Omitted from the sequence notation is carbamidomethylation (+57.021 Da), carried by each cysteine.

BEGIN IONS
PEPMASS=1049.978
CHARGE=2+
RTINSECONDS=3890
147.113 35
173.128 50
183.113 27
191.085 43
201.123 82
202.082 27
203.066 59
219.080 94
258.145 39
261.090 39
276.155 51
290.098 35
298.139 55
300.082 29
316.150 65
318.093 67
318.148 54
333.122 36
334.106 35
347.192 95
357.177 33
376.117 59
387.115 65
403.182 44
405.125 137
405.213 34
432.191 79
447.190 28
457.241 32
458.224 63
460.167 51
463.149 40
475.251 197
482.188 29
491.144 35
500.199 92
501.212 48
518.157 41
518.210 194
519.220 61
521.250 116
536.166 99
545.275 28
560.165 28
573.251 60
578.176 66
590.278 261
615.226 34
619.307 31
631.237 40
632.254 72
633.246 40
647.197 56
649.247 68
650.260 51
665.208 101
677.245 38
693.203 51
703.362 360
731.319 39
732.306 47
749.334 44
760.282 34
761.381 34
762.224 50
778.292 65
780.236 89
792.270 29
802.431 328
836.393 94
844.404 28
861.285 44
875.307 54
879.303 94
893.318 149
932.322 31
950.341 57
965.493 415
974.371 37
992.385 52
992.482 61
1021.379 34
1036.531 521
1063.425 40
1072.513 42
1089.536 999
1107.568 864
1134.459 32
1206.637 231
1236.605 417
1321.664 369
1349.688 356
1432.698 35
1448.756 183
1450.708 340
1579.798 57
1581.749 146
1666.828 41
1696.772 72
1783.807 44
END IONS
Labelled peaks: 147.113 = y1+; 276.155 = y2+; 347.192 = y3+; 475.251 = y4+; 590.278 = y5+; 703.362 = y6+; 802.431 = y7+; 965.493 = y8+; 1036.531 = y9+; 1107.568 = y10+; 1206.637 = y11+; 1321.664 = y12+; 1450.708 = y13+; 1581.749 = y14+; 1696.772 = y15+; 1783.807 = y16+; 201.123 = b2+; 316.150 = b3+; 403.182 = b4+; 518.210 = b5+; 649.247 = b6+; 778.292 = b7+; 893.318 = b8+; 992.385 = b9+; 1063.425 = b10+; 1134.459 = b11+; 258.145 = y2-H2O+; 457.241 = y4-H2O+; 458.224 = y4-NH3+; 573.251 = y5-NH3+; 1432.698 = y13-H2O+; 183.113 = b2-H2O+; 298.139 = b3-H2O+; 500.199 = b5-H2O+; 631.237 = b6-H2O+; 760.282 = b7-H2O+; 875.307 = b8-H2O+; 974.371 = b9-H2O+; 173.128 = a2+; 203.066 = int. SD; 261.090 = int. ME; 290.098 = int. SDS; 300.082 = int. DSD-H2O; 318.093 = int. DSD; 334.106 = int. SDM; 357.177 = int. LDQ; 376.117 = int. DME; 405.125 = int. SDSD; 405.213 = int. VAAY; 463.149 = int. SDME; 491.144 = int. DMED
ID: ISDSDMEDVAAYVLDQAEK, 99%
Formula: C88H139N21O36S
Calculated monoisotopic mass: 2097.9412 Da
Bonds covered: 17 of 18
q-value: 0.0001
From protein: Cytochrome c6 (petJ, P46445)
Taxon: Synechocystis sp.
Observed mass: 2097.941 Da
Likely interfering peptide: SMVNSMVLFPGVSLDMTNR [z=2] - 219.080 = b2+; 318.148 = b3+; 432.191 = b4+; 519.220 = b5+; 521.250 = y4+; 650.260 = b6+; 749.334 = b7+; 836.393 = y7+; 992.482 = y9+; 1089.536 = y10+; 1236.605 = y11+; 1349.688 = y12+; 1448.756 = y13+; 1579.798 = y14+; 1666.828 = y15+

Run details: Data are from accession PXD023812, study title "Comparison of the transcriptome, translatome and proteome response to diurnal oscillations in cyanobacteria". The sample was prepared from Synechocystis sp. PCC 6803 substr. GT-I. Conditions of this sample: strain: PCC 6803 substrain GT-I; material: cells; medium: BG-11; setting: turbidostat photobioreactor, artificial day-night light regime, 7% CO2. Peptides were produced with trypsin as the protease. MS instrument: Q Exactive HF | fragmentation: HCD.